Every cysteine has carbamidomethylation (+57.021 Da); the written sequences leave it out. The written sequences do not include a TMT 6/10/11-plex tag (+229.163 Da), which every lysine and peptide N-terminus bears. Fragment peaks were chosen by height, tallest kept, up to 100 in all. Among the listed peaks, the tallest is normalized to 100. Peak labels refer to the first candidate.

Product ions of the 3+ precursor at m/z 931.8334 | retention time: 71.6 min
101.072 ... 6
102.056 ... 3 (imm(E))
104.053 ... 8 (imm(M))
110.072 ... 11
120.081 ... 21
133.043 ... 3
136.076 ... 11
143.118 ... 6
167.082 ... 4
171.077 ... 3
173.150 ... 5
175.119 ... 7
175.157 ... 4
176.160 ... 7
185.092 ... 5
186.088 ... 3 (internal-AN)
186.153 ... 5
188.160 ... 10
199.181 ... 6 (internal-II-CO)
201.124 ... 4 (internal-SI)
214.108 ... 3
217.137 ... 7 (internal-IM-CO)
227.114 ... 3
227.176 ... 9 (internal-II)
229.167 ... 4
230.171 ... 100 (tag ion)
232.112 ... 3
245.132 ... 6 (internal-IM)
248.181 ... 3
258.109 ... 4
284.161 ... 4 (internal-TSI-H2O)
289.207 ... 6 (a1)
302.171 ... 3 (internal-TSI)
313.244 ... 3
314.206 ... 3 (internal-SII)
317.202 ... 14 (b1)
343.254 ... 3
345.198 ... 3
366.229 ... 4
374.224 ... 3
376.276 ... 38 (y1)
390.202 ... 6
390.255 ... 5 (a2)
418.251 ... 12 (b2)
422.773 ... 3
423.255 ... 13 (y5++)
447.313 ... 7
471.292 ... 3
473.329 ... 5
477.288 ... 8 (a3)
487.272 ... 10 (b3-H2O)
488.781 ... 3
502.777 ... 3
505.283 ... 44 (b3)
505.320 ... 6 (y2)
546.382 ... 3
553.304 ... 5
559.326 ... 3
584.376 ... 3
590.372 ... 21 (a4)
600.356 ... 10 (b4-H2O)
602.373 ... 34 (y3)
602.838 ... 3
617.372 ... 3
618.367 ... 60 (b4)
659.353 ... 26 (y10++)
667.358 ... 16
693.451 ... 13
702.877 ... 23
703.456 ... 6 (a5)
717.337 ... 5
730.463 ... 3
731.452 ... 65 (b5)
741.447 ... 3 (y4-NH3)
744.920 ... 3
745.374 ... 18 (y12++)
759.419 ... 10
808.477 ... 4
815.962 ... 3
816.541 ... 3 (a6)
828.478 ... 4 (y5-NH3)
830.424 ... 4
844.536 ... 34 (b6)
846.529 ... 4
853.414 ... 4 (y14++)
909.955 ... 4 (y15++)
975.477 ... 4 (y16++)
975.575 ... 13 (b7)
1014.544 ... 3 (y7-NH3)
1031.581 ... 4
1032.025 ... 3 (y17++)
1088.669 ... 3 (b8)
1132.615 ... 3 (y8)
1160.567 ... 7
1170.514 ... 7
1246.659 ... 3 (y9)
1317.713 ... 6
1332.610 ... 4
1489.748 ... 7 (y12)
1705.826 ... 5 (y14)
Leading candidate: STSIIIMLTDGDANTGESRPEK (firm)
Modified residues: only the fixed ones | Backbone bonds with an ion: 16 of 21 | Organism: Mus musculus | Precursor neutral mass: 2792.478 Da

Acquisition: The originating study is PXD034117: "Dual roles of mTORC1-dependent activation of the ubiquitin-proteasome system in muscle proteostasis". Species sampled: Mus musculus. Recorded for this sample: material: skeletal muscle. Cleavage enzyme: trypsin. Recorded on Q Exactive HF.